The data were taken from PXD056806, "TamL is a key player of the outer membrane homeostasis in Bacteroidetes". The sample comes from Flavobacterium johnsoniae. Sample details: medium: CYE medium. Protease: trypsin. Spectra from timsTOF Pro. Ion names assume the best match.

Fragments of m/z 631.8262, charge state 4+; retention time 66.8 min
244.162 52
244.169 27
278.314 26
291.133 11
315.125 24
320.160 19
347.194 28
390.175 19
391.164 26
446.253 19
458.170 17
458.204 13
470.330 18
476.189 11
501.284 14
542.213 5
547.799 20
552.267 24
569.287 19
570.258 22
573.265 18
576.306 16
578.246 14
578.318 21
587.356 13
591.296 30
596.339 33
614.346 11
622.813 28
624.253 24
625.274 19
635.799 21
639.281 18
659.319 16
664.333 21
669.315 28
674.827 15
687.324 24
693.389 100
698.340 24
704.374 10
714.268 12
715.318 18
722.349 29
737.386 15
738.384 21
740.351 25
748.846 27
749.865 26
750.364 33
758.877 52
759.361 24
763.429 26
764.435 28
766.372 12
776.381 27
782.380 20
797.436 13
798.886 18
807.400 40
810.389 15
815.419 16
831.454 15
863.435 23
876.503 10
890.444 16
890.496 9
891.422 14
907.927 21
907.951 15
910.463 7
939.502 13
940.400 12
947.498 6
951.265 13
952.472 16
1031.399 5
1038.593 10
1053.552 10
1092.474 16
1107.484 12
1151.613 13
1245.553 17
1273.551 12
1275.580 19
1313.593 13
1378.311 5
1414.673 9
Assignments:
y2 244.17
y6 596.34
y7 693.39
y7 2+ 347.19
y8 764.44
y18 3+ 664.33
b6 810.39
b9 2+ 591.30
b13 2+ 807.40
y6-H2O 578.32
y11-NH3 2+ 547.80
b11-H2O 2+ 698.34
b12-H2O 2+ 748.85
b13-NH3 2+ 798.89
b15-NH3 2+ 907.93
Candidates:
1. IKYEEFKNEMTTVFAPPAPSPK, probability 90%
Calculated mass: 2523.2719 Da; Precursor error: +1.5 ppm; Intensity explained: 26%; From protein: Lipoprotein (SAMN05444388_102581, A0A1M5JKR2); Species: Flavobacterium johnsoniae; Observed mass: 2523.276 Da; Order not shown by the fragments: I1-E4, E5-F6, K7-E9, M10-V13, P17-S20, P21-K22